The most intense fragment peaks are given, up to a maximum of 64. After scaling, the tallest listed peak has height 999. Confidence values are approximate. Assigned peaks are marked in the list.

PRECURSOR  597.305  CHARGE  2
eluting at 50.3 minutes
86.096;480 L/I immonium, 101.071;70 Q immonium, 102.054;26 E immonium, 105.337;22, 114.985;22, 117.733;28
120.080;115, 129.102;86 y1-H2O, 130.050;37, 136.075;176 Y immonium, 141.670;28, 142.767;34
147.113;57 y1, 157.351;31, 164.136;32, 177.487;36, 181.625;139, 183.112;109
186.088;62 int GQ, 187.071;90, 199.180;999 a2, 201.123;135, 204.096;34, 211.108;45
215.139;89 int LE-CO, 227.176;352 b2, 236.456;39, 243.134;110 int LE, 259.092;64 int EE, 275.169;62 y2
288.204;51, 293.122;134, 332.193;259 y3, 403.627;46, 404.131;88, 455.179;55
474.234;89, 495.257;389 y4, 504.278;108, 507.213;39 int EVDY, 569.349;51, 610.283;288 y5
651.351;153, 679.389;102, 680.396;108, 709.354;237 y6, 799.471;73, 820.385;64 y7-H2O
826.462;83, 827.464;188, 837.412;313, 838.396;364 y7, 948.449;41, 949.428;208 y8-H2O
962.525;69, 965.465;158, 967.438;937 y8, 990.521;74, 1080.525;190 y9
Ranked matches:
1) LLEEVDYGQK, probability 0.99
PTMs: none
Chemical formula: C53H84N12O19
Matched intensity: 65%
Bonds covered: 9 of 9
Neutral mass: 1192.595 Da
Order not shown by the fragments: none

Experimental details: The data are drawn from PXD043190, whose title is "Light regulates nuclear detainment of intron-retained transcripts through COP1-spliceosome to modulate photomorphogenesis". Sample from Arabidopsis thaliana. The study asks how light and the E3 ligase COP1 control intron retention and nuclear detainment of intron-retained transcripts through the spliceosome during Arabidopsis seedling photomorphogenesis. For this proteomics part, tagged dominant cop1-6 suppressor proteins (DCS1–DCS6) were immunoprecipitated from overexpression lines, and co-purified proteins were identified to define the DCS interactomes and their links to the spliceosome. Conditions of this sample: genotype: DCS2 overexpression (YFP tag); treatment: immunoprecipitation bait DCS2 (YFP tag). Digestion was done with trypsin. Spectra were recorded on Orbitrap Fusion using HCD fragmentation.